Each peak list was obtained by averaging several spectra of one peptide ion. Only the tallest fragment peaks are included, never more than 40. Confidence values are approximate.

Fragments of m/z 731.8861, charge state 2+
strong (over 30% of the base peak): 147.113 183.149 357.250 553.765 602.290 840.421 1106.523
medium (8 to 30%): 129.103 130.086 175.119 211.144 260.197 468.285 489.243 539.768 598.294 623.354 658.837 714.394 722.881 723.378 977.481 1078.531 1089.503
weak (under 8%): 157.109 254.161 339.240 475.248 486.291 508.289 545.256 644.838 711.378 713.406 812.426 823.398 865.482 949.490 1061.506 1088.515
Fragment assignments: y1-H2O+ (129.10), y1-NH3+ (130.09), y1+ (147.11), int PI-CO (183.15), int PI (211.14), b2+ (254.16), y2+ (260.20), y3-H2O+ (339.24), y3+ (357.25), y4-H2O+ (468.29), y4+ (486.29), b8++ (489.24), b9-NH3++ (545.26), b9++ (553.77), b5+ (598.29), b10++ (602.29), y5+ (623.35), b11++ (658.84), b6+ (711.38), parent-H2O++ (722.88), parent-NH3++ (723.38), a7+ (812.43), b7-NH3+ (823.40), b7+ (840.42), y7+ (865.48), a8+ (949.49), b8+ (977.48), a9+ (1078.53), b9-H2O+ (1088.52), b9-NH3+ (1089.50), b9+ (1106.52)
Ranking: {"RPTQDLEHEPIK": "confident, 99%"}
PTMs: none
Chemical formula: C63H103N19O21

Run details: Sample from Escherichia coli. MS/MS fragmentation: HCD.